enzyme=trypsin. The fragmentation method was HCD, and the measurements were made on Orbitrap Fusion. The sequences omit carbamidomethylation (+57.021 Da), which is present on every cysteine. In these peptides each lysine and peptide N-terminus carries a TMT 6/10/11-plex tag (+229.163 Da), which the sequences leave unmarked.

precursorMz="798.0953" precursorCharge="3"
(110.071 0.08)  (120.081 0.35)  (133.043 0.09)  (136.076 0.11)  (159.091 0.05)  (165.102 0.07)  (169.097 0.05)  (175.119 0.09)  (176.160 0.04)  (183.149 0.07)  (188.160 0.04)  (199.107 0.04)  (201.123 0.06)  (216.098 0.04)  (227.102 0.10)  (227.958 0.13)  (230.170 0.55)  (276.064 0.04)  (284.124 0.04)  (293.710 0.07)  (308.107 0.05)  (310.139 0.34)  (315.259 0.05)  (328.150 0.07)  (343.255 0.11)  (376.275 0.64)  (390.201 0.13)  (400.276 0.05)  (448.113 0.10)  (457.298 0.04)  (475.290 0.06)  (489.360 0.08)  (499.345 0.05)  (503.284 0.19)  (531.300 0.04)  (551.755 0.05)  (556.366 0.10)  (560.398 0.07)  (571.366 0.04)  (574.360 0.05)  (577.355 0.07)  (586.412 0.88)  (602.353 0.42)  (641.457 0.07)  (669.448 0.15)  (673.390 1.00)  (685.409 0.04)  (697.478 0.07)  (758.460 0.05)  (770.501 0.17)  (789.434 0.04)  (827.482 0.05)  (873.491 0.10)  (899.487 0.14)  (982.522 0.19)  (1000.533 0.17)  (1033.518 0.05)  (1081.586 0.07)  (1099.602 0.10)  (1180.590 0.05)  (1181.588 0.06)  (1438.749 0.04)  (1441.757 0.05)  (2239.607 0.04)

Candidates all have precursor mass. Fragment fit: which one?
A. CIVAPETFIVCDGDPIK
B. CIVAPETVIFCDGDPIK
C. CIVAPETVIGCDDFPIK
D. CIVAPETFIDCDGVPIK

Select B (CIVAPETVIFCDGDPIK). The matched b and y ions number 13 for A, 15 for B, 12 for C and 10 for D.

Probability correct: 0.99
Identified fragments: imm. F = 120.081; imm. C(cam) = 133.043; internal AP = 169.097; internal PE-CO = 199.107; internal TV = 201.123; internal PE = 227.102; tag ion = 230.170; internal CD = 276.064; y3^2 = 293.710; internal FC = 308.107; internal PET-H2O = 310.139; internal PET = 328.150; y1 = 376.275; b1 = 390.201; internal CDGD = 448.113; a2 = 475.290; y2 = 489.360; b2 = 503.284; a3 = 574.360; y3 = 586.412; b3 = 602.353; b4 = 673.390; y5 = 758.460; y6 = 873.491; b6 = 899.487; b7-H2O = 982.522; b7 = 1000.533; y7 = 1033.518; b8-H2O = 1081.586; b8 = 1099.602; y8 = 1180.590; y8 iso1 = 1181.588